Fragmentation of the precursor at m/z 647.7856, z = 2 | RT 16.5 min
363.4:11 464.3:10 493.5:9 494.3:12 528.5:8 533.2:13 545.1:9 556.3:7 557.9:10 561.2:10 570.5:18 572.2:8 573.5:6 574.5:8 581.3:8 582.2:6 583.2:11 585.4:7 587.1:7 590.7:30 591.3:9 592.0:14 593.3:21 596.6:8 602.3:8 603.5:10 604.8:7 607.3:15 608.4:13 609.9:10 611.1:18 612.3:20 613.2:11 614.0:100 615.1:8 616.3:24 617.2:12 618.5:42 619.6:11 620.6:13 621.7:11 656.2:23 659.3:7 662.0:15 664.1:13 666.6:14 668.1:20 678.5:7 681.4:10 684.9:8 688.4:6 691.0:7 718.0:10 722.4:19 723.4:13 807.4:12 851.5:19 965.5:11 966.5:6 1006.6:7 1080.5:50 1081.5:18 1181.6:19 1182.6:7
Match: ITDNEEETSEK (confidence 0.99)
Error: -0.4 ppm
Matched intensity: 23%
Bond coverage: 8 of 10
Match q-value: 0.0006
Protein: Heat shock protein (TCDM_05266, V5DFF3)
Location: 546-556
Precursor neutral mass: 1293.557 Da
Residues whose order the peaks leave open: S9-K11
Annotated peaks:
y3 363.4
y4 464.3
b5-NH3 556.3
b5 573.5
y10^2 591.3
y5 593.3
y6 722.4
y7 851.5
y8 965.5
y8 isotope 966.5
y9 1080.5
y9 isotope 1081.5
y10 1181.6
y10 isotope 1182.6

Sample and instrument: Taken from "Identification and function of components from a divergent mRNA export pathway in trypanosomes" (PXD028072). Sampled organism(s): Trypanosoma cruzi Dm28c. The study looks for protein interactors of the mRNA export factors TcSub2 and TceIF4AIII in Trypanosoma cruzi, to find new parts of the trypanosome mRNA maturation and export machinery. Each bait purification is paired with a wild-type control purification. Affinity-purified proteins were run into 4–12% NuPAGE gel, silver-stained, excised and digested in-gel with trypsin; peptides were analysed by nano LC-MS/MS on C18 with an Orbitrap (data-dependent CID). The sample: strain: Dm28c; treatment: pull-down bait TceIF4AIII. The digestion used trypsin. The data come from LTQ Orbitrap XL ETD. The fragment scans are low resolution (about ±0.5 m/z).